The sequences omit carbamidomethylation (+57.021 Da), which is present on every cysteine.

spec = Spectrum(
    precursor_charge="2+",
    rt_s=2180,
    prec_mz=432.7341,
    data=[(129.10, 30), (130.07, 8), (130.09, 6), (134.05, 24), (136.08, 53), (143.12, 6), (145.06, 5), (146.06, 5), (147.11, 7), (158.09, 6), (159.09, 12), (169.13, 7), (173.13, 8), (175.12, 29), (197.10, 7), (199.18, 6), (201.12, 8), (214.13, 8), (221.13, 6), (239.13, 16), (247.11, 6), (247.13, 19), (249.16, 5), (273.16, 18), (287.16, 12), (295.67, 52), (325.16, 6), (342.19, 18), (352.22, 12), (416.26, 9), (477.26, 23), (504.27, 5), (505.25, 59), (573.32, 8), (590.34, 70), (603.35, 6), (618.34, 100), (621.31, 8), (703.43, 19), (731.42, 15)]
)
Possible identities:
- GRQYLLD (0.98)
Modified residues: none; Chemical formula: C38H61N11O12; Calculated monoisotopic mass: 863.4501 Da; Explained intensity: 58%; Species: Homo sapiens; Precursor neutral mass: 863.454 Da; Specificity: one end was not made by the enzyme; Order not fixed by the main ion series: G1-R2
Peak labels:
618.34,b5
590.34,a5
505.25,b4
136.08,imm Y
134.05,y1
477.26,a4
247.13,y2
703.43,a6
342.19,b3
731.42,b6
214.13,b2
197.10,b2-NH3
325.16,b3-NH3

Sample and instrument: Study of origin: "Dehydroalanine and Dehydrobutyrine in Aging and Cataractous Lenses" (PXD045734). organism=Homo sapiens. Recorded for this sample: material: lens fiber cells; extract: urea-insoluble fraction; lens region: cortex. Proteins were proteolysed with trypsin. The instrument was Q Exactive, and the fragmentation method was HCD.